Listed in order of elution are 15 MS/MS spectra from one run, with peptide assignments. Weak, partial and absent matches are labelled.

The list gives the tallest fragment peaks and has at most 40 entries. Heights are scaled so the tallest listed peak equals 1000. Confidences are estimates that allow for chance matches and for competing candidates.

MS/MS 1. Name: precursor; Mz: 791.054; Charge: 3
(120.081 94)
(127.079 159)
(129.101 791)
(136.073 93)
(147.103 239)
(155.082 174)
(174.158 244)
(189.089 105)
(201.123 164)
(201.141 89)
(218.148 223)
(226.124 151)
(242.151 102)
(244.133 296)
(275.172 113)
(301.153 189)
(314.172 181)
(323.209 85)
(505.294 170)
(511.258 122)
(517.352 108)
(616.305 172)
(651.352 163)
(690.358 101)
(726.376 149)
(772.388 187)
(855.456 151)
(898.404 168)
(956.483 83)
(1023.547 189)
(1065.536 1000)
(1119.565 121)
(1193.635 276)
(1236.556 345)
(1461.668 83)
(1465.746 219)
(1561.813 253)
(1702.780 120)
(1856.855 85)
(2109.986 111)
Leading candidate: unknown

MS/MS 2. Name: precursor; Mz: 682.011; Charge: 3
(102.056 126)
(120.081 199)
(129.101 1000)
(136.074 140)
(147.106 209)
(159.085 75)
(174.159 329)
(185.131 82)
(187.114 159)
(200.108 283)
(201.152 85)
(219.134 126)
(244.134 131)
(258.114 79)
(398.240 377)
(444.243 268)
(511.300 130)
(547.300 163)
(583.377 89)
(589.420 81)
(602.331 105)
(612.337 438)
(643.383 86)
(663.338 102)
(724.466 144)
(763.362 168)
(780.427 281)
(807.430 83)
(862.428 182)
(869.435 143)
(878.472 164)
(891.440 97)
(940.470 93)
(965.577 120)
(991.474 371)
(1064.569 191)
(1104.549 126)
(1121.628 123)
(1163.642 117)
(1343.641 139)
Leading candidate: KYVDEQVELADAAPAPEAK (0.90)
Mods: none
Molecular formula: C90H142N22O32
Order not fixed by the main ion series: K1-Q6, D11-A13, P14-A15, P16-K19
Peak labels: y4 (444.243) | y6 (612.337) | y9 (869.435) | y10 (940.470) | b6 (763.362) | b7 (862.428) | b8 (991.474) | b9 (1104.549) | y1-H2O (129.101) | b3-H2O^2+ (187.114) | b12-H2O (1343.641) | immonium Y (136.074)

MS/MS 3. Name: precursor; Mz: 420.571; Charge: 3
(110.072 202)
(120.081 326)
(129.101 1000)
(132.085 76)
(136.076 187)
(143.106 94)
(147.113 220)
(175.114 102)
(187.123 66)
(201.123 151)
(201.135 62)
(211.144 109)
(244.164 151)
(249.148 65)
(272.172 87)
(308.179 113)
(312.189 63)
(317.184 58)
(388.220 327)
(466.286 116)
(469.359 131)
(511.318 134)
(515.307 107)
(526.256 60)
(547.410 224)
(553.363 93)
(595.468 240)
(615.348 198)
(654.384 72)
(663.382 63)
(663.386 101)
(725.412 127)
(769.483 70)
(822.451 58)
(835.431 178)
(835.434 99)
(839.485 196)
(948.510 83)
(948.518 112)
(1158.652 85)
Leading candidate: TPLLGDFKPSGK (0.50); TPLIGDFKPSGK (0.50)
Leucine and isoleucine cannot be told apart here.
Peak labels, taking the likeliest candidate: y1 (147.113) | y4 (388.220) | y6 (663.382) | y8 (835.431) | y9 (948.518) | y11 (1158.652) | b3 (312.189) | y1-H2O (129.101) | immonium F (120.081)

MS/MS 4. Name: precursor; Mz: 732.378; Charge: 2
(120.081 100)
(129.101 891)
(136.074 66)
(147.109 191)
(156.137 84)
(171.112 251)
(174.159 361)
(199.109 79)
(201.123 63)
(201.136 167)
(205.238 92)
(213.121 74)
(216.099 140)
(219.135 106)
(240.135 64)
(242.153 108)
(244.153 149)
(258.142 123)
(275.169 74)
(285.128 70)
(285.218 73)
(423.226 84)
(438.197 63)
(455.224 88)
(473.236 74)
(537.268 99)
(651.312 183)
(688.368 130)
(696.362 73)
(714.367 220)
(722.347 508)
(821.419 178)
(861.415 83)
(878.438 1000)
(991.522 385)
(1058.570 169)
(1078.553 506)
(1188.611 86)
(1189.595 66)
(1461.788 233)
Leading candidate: LGSQSLGVANNFEK (0.99)
Mods: none
Molecular formula: C63H102N18O22
Order not fixed by the main ion series: L1-G2, E13-K14
Peak labels: y3 (423.226) | y4 (537.268) | y5 (651.312) | y6 (722.347) | y7 (821.419) | y8 (878.438) | y9 (991.522) | y10 (1078.553) | b2 (171.112) | b3 (258.142) | b5 (473.236) | b12 (1188.611) | y1-H2O (129.101) | y8-NH3 (861.415) | y11-NH3 (1189.595) | b3-H2O (240.135) | b5-H2O (455.224) | SL internal (201.123) | SQ internal (216.099) | immonium F (120.081)

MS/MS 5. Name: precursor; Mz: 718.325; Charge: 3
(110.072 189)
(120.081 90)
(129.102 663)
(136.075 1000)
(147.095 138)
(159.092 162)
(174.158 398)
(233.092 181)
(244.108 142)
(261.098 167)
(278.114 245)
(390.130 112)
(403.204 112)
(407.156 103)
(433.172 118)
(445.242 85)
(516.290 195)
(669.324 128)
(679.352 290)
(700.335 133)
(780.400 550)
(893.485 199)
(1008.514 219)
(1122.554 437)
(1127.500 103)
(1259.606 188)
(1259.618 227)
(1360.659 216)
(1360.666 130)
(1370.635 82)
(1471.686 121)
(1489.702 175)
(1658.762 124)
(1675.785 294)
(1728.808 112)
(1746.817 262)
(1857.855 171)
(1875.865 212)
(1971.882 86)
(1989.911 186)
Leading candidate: YNEAWETHNDITYLNNR (0.99)
Mods: none
Molecular formula: C94H133N27O32
Order not fixed by the main ion series: N15-R17
Peak labels: y3 (403.204) | y4 (516.290) | y5 (679.352) | y6 (780.400) | y7 (893.485) | y8 (1008.514) | y9 (1122.554) | y10 (1259.618) | y11 (1360.659) | y12 (1489.702) | y13 (1675.785) | y14 (1746.817) | y15 (1875.865) | y16 (1989.911) | b2 (278.114) | b3 (407.156) | y12-H2O (1471.686) | y13-NH3 (1658.762) | y14-H2O (1728.808) | y15-H2O (1857.855) | y16-H2O (1971.882) | b3-NH3 (390.130) | immonium H (110.072) | immonium Y (136.075) | immonium W (159.092)

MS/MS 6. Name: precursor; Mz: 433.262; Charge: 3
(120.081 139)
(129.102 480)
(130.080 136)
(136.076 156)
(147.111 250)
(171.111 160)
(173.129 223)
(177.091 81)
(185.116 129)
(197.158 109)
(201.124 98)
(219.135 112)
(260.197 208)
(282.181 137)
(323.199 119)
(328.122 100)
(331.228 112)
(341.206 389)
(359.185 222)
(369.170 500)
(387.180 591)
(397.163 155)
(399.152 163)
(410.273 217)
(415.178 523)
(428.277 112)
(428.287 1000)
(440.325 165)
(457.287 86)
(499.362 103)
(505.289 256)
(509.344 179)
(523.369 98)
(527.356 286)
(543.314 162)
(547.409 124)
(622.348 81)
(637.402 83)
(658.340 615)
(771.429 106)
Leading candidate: KVLVSLDDPALK (0.99)
Mods: none
Molecular formula: C59H104N14O18
Order not fixed by the main ion series: K1-V4, P9-A10
Peak labels: y1 (147.111) | y2 (260.197) | y4 (428.287) | y5 (543.314) | y6 (658.340) | y7 (771.429) | b4 (440.325) | b5 (527.356) | y1-H2O (129.102) | b5-H2O (509.344) | a5 (499.362) | PAL internal (282.181) | DDPA internal (399.152)

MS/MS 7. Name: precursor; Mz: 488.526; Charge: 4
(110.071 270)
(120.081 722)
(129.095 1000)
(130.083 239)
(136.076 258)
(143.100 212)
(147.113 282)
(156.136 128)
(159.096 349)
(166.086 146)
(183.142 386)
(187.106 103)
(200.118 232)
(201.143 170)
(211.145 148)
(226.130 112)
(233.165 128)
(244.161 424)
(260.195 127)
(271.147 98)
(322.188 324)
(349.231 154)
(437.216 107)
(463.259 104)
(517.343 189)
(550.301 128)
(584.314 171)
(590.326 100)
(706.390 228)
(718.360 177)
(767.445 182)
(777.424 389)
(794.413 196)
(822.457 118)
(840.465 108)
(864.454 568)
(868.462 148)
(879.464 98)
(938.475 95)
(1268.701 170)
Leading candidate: AGAAAKNVPLYQHLADLAK (0.60); anything else (0.40)
Peak labels: y1 (147.113) | y7 (767.445) | y11 (1268.701) | b7 (584.314) | immonium H (110.071) | immonium Y (136.076)
Likely co-fragmented peptide: ISAGVIDFR, charge 2, m/z 489.27; its peaks: y2 (322.188) | y3 (437.216) | y4 (550.301) | y6 (706.390) | y7 (777.424) | y8 (864.454)

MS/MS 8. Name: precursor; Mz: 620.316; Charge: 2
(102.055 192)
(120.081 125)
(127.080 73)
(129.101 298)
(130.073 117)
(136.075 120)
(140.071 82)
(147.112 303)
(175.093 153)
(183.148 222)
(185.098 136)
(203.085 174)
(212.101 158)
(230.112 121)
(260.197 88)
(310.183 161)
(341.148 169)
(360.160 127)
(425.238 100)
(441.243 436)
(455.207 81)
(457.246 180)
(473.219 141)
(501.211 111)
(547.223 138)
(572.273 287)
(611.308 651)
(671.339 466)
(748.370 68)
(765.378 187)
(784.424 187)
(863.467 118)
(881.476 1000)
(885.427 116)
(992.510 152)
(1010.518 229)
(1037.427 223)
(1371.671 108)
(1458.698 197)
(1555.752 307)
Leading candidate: QTEPIVDFYK (0.99)
Mods: none
Molecular formula: C58H86N12O18
Order not fixed by the main ion series: Q1-T2, F8-Y9
Peak labels: y1 (147.112) | y3 (457.246) | y4 (572.273) | y5 (671.339) | y6 (784.424) | y7 (881.476) | y7^2+ (441.243) | y8 (1010.518) | b2 (230.112) | y1-H2O (129.101) | y7-H2O (863.467) | y8-H2O (992.510) | b2-H2O (212.101) | b3-H2O (341.148) | b7-H2O (765.378) | precursor-H2O^2+ (611.308) | PIVD internal (425.238) | immonium E (102.055) | immonium F (120.081) | immonium Y (136.075)
Likely co-fragmented peptide: AMVPSGASTGIHEALEMR, charge 3, m/z 619.64; its peaks: b2 (203.085) | y6 (748.370) | y7 (885.427) | y13 (1371.671) | y14 (1458.698) | y15 (1555.752)

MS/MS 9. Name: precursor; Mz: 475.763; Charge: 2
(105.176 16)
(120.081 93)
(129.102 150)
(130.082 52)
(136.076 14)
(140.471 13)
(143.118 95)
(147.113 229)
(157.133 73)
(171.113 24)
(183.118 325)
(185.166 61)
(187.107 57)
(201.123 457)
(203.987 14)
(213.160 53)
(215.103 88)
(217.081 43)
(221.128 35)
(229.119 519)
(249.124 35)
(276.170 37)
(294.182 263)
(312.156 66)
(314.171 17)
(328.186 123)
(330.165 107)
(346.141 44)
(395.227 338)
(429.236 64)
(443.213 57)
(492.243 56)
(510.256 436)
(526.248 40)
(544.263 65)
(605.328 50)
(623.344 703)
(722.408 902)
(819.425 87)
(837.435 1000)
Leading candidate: LDVLDTFK (0.99)
Mods: none
Molecular formula: C44H71N9O14
Order not fixed by the main ion series: none
Peak labels: y1 (147.113) | y2 (294.182) | y3 (395.227) | y4 (510.256) | y5 (623.344) | y6 (722.408) | y7 (837.435) | b2 (229.119) | b3 (328.186) | y1-H2O (129.102) | y2-H2O (276.170) | y4-H2O (492.243) | y5-H2O (605.328) | y7-H2O (819.425) | a2 (201.123) | VL-CO internal (185.166) | DV-CO internal (187.107) | VL internal (213.160) | DV internal (215.103) | DT internal (217.081) | TF-CO internal (221.128) | TF internal (249.124) | LDT-H2O internal (312.156) | LDT internal (330.165) | VLDT internal (429.236) | DVLD internal (443.213) | immonium F (120.081)

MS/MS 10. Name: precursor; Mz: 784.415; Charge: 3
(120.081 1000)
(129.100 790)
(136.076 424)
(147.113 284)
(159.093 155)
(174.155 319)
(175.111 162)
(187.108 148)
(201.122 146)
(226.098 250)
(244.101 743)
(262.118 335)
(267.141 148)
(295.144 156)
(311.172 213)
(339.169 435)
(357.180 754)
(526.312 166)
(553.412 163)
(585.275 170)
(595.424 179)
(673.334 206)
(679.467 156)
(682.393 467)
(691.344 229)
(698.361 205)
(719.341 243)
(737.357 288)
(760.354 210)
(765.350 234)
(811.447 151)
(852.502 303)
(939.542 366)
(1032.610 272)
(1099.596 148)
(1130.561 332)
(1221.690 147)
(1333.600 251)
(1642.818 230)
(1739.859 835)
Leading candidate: FQATHILDFGPGGASGLGVLTHR (0.90)
Mods: none
Molecular formula: C106H163N31O30
Order not fixed by the main ion series: F1-H5, D8-G10, P11-A14, G16-L17, G18-V19, L20-R23
Peak labels: y4 (526.312) | y6 (682.393) | y8 (852.502) | y9 (939.542) | y13 (1221.690) | b5 (585.275) | b6 (698.361) | b7 (811.447) | b10 (1130.561) | immonium F (120.081)

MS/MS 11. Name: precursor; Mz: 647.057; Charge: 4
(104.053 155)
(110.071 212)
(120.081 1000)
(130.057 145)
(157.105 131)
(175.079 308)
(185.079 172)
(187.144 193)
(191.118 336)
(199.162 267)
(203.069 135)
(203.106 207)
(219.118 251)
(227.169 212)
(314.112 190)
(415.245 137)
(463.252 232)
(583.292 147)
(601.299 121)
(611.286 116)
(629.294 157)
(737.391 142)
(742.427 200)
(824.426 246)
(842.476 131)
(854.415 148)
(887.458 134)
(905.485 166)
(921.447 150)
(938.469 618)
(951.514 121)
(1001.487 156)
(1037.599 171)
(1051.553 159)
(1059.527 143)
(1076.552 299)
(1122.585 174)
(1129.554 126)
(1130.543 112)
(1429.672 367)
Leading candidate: DSEFVEHLNNFMAINSADHIGPK (0.90)
Mods: none
Molecular formula: C113H169N31O37S
Order not fixed by the main ion series: D1-S2, E3-M12, A17-K23
Peak labels: y7 (737.391) | y8 (824.426) | y9 (938.469) | y10 (1051.553) | y11 (1122.585) | b2 (203.069) | y9-NH3 (921.447) | immonium M (104.053) | immonium H (110.071) | immonium F (120.081)

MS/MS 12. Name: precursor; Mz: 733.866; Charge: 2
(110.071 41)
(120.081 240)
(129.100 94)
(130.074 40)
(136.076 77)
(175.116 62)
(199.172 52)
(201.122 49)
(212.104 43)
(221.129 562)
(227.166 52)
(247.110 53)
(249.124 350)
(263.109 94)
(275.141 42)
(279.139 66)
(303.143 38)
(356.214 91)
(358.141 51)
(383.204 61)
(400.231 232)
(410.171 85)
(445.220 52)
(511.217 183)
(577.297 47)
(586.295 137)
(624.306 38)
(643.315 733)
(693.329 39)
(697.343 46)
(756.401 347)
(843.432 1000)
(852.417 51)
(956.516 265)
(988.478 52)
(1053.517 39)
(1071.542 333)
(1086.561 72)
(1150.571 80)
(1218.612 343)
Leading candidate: TFFDISIGGEPAGR (0.99)
Mods: none
Molecular formula: C66H99N17O21
Order not fixed by the main ion series: T1-F2, G9-E10, P11-R14
Peak labels: y4 (400.231) | y6 (586.295) | y7 (643.315) | y8 (756.401) | y9 (843.432) | y10 (956.516) | y11 (1071.542) | y12 (1218.612) | b2 (249.124) | b4 (511.217) | b5 (624.306) | y4-NH3 (383.204) | b6-H2O (693.329) | a2 (221.129) | IS internal (201.122) | FFD internal (410.171) | immonium F (120.081)

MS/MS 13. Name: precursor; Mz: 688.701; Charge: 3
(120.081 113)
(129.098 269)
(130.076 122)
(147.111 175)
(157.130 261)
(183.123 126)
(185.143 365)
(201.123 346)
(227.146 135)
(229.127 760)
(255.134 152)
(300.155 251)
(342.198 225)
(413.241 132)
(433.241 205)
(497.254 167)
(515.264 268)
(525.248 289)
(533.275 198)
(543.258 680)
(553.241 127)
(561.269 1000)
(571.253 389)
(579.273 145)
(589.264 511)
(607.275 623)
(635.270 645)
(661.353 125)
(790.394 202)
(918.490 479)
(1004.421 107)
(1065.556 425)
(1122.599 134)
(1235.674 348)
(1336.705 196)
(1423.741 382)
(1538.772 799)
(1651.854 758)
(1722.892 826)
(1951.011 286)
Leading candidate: IDIAIDSTGIFKELDSAQK (0.99)
Mods: none
Molecular formula: C91H150N22O32
Order not fixed by the main ion series: D2-I3, G9-I10, L14-D15, S16-Q18
Peak labels: y1 (147.111) | y4 (433.241) | y6 (661.353) | y7 (790.394) | y8 (918.490) | y9 (1065.556) | y11 (1235.674) | y12 (1336.705) | y13 (1423.741) | y14 (1538.772) | y15 (1651.854) | y16 (1722.892) | y18 (1951.011) | b3 (342.198) | b4 (413.241) | a2 (201.123) | DIA internal (300.155) | immonium F (120.081)

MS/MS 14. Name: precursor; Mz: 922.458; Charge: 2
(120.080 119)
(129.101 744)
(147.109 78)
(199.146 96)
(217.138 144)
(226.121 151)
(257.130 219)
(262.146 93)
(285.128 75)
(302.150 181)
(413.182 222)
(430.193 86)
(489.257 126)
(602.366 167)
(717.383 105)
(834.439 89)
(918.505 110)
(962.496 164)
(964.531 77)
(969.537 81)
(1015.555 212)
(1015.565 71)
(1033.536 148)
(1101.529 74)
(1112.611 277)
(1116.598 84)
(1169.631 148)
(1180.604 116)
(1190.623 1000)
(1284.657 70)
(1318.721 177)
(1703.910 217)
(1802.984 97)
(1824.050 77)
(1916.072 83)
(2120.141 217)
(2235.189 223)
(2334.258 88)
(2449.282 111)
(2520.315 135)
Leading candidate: MLASNFFAQAEALM[+15.9949]VGK (0.75); MLASNFFAQSEALMVGK (0.15)
The fragments do not clearly separate these candidates.
Peak labels, taking the likeliest candidate: y8 (834.439) | y9 (962.496) | y10 (1033.536) | y11 (1180.604) | y1-H2O (129.101) | y10-CH4SO (969.537) | y11-CH4SO (1116.598) | a2 (217.138) | immonium F (120.080)

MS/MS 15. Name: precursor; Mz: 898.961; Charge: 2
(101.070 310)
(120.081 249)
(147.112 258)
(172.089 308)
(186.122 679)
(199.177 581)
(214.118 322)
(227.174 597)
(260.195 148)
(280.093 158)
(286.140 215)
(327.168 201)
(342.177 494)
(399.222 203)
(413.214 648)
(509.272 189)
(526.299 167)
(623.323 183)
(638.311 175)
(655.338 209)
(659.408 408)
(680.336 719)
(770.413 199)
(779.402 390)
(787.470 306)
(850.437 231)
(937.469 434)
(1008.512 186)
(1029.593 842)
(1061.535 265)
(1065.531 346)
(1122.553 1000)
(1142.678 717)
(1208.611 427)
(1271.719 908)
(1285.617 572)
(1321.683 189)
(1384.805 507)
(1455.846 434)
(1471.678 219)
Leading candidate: IIVDAYGGASAVGGGAFSGK (0.99)
Mods: none
Molecular formula: C80H125N21O26
Order not fixed by the main ion series: D4-A5, A16-G19
Peak labels: y1 (147.112) | y5 (509.272) | y7 (623.323) | y8 (680.336) | y9 (779.402) | y10 (850.437) | y11 (937.469) | y12 (1008.512) | y13 (1065.531) | y14 (1122.553) | y15 (1285.617) | y17 (1471.678) | b2 (227.174) | y2-H2O (186.122) | a2 (199.177) | VDA internal (286.140) | IVDA internal (399.222) | immonium F (120.081)
Likely co-fragmented peptide: NVQALEIELQSQLALK, charge 2, m/z 899.01; its peaks: b2 (214.118) | y2 (260.195) | b3 (342.177) | b4 (413.214) | b5 (526.299) | b6 (655.338) | y6 (659.408) | y7 (787.470) | y9 (1029.593) | y10 (1142.678) | y11 (1271.719) | y12 (1384.805) | y13 (1455.846)

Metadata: Digestion protease: trypsin.